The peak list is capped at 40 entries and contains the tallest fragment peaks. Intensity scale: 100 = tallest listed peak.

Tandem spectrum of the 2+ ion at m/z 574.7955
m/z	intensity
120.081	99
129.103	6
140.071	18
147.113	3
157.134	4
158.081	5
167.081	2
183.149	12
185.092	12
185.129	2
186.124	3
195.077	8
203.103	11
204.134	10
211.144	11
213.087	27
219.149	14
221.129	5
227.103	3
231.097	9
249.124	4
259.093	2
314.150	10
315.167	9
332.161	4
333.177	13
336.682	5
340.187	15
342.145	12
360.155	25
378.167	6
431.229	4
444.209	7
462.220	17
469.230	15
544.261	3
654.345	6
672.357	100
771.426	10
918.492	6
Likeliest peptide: ETFVPLEEGK
Confidence: 99%
Mods: none; Elemental formula: C52H81N11O18; Theoretical neutral mass: 1147.5761 Da; Precursor error: +0.3 ppm; Intensity explained: 81%; Backbone bonds with an ion: 7 of 9; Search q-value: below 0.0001; Organism: Bacillus subtilis; Neutral mass: 1147.576 Da
Peak identities: 672.357 y6 | 120.081 imm(F) | 213.087 b2-H2O | 360.155 b3-H2O | 462.220 y4 | 340.187 int PLE | 469.230 int PLEE | 333.177 y3 | 183.149 int PL-CO | 211.144 int PL | 203.103 a2 | 204.134 y2 | 771.426 y7 | 231.097 b2 | 315.167 y3-H2O | 444.209 y4-H2O | 918.492 y8 | 654.345 y6-H2O | 378.167 b3 | 129.103 y1-H2O | 221.129 int TF-CO | 336.682 y6²⁺ | 249.124 int TF | 147.113 y1 | 186.124 y2-H2O | 259.093 int EE

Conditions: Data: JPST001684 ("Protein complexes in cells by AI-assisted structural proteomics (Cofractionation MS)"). Source organism: Bacillus subtilis subsp. subtilis str. 168. The study maps protein–protein interactions in Bacillus subtilis by combining in-cell crosslinking MS, co-fractionation MS and AlphaFold-Multimer structure prediction. In this co-fractionation dataset, lysates of cells crosslinked in vivo with DSSO and of untreated cells (three replicates each) were separated by size exclusion chromatography and fractions analysed by label-free LC-MS/MS to compare co-elution profiles. Digestion was done with trypsin. Data acquired on Q Exactive.